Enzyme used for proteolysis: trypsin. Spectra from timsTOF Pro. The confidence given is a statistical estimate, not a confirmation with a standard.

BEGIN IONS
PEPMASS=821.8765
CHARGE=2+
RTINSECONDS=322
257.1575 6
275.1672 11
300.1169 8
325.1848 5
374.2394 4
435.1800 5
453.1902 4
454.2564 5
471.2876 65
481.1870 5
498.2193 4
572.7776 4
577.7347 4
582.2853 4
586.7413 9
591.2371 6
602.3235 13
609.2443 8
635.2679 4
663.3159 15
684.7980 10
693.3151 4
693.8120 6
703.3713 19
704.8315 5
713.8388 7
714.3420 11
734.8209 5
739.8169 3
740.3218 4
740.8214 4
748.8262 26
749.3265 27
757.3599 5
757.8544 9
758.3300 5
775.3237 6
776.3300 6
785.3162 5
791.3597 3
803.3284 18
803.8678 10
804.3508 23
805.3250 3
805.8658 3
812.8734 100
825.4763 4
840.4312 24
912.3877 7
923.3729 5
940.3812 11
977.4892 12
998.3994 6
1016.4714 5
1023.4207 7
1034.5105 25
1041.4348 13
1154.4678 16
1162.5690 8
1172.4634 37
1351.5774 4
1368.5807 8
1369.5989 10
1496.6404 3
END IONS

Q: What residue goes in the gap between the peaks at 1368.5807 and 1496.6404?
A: The spacing comes out at 128.0597. That corresponds to glutamine (Q), residue mass 128.0586.

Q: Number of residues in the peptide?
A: 14 amino acid residues.

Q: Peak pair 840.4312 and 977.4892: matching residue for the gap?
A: The separation is 137.0580, consistent with histidine (H) at residue mass 137.0589.

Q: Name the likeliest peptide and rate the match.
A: ESTYQGHHTMPVQK
Match probability: 0.99

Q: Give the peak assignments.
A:
- 257.1575: y2-H2O
- 275.1672: y2
- 300.1169: b3-H2O
- 325.1848: internal-PVQ
- 374.2394: y3
- 453.1902: a4
- 454.2564: y4-NH3
- 471.2876: y4
- 481.1870: b4
- 572.7776: y10-H2O 2+
- 577.7347: b10-H2O 2+
- 586.7413: b10 2+
- 591.2371: b5-H2O
- 602.3235: y5
- 609.2443: b5
- 635.2679: b11 2+
- 663.3159: y11 2+
- 684.7980: b12 2+
- 703.3713: y6
- 704.8315: y12-H2O 2+
- 713.8388: y12 2+
- 714.3420: y12 2+ M+1
- 739.8169: b13-H2O 2+
- 740.3218: b13-NH3 2+
- 740.8214: b13-NH3 2+ M+1
- 748.8262: b13 2+
- 749.3265: b13 2+ M+1
- 757.3599: y13 2+
- 775.3237: a7
- 785.3162: b7-H2O
- 803.3284: b7
- 812.8734: precursor-H2O 2+
- 840.4312: y7
- 912.3877: a8
- 923.3729: b8-NH3
- 940.3812: b8
- 977.4892: y8
- 1023.4207: b9-H2O
- 1034.5105: y9
- 1041.4348: b9
- 1154.4678: b10-H2O
- 1162.5690: y10
- 1172.4634: b10
- 1351.5774: b12-NH3
- 1368.5807: b12
- 1496.6404: b13

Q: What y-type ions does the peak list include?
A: y2, y3, y4, y5, y6, y7, y8, y9, y10, y11, y12 and y13.

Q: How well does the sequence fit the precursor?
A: The theoretical m/z is 821.8857, which gives an error of -11.3 ppm.

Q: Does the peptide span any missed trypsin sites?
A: No.